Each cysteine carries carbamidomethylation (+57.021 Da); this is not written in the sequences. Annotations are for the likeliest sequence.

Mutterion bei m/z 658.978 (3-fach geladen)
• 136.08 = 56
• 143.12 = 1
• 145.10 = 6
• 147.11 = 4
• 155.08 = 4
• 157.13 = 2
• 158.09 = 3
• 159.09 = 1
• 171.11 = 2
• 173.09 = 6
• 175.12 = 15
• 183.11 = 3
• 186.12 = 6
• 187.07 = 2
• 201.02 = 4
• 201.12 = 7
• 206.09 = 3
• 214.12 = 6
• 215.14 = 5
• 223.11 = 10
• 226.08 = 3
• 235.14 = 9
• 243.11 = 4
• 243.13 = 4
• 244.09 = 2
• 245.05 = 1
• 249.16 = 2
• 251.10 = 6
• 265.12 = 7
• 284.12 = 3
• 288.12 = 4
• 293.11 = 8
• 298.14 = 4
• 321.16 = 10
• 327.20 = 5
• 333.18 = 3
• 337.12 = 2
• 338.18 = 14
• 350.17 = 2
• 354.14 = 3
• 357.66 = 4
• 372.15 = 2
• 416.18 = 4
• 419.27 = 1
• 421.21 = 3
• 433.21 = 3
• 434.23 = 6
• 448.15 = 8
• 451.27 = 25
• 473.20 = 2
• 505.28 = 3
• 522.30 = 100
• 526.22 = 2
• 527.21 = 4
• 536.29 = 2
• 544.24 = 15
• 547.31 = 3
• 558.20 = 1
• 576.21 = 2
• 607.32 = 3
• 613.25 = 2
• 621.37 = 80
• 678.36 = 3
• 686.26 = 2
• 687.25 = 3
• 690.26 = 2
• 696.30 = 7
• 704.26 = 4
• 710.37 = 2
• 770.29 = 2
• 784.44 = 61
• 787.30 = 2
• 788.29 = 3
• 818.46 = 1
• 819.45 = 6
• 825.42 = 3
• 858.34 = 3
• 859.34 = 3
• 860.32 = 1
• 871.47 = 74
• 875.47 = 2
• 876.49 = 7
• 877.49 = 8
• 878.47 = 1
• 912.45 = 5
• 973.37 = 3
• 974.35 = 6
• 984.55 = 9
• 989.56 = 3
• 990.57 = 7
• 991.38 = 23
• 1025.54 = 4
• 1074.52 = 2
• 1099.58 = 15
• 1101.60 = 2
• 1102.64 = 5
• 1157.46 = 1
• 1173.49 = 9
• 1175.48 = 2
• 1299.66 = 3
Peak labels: y1+ +R (175.12); y2+ +Y (338.18); y3+ +I (451.27); y4+ +A (522.30); y5+ +V (621.37); y6+ +Y (784.44); y7+ +S (871.47); y8+ +L (984.55); y9+ +D (1099.58); b2+ +AT (173.09); b4+ +EN (416.18); b5+ +Q (544.24); b6+ +C (704.26); b9+ +TAD (991.38); y1-NH3+ (158.09); y2-NH3+ (321.16); y4-NH3+ (505.28); b2-H2O+ (155.08); b3-H2O+ (284.12); b5-NH3+ (527.21); b6-H2O+ (686.26); b6-NH3+ (687.25); b7-H2O+ (787.30); b7-NH3+ (788.29); b8-H2O+ (858.34); b8-NH3+ (859.34); b9-H2O+ (973.37); b9-NH3+ (974.35); b11-H2O+ (1173.49); a2+ (145.10); int. VA-CO (143.12); int. VA (171.11); int. LS-H2O (183.11); int. AD (187.07); int. LS (201.12); int. SY-CO (223.11); int. EN-H2O (226.08); int. NQ (243.11); int. EN (244.09); int. SY (251.10); int. TAD (288.12); int. SYV (350.17); int. ENQ-H2O (354.14); int. ENQ (372.15); int. SYVA (421.21); int. CTAD (448.15); int. TENQ (473.20); immonium Y (136.08)
Candidate peptides: {"ATENQCTADLSYVAIYR": "99%"}
Modifications: only the fixed ones
Chemical formula: C84H131N23O30S
Theoretical neutral mass: 1973.9153 Da
Explained intensity: 77%
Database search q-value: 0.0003
Protein's organism: Flavobacterium johnsoniae
Precursor neutral mass: 1973.912 Da
Order not shown by the fragments: A1-T2, E3-N4, T7-A8

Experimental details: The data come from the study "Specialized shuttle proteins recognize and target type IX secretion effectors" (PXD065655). Species sampled: Flavobacterium johnsoniae. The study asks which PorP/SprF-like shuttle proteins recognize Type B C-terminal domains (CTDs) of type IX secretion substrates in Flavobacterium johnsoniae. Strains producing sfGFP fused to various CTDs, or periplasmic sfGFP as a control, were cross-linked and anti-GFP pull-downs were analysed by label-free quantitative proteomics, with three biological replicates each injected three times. Sample conditions: strain: CJ1827 (streptomycin-resistant derivative of ATCC 17061); material: cell lysate; medium: Casitone Yeast Extract (CYE); extract: anti-GFP co-immunoprecipitation after DSSO cross-linking. The proteins underwent trypsin digestion. Acquisition instrument: Q Exactive Plus. Multiply charged fragments may be listed at their singly charged m/z, since the data were charge-deconvoluted.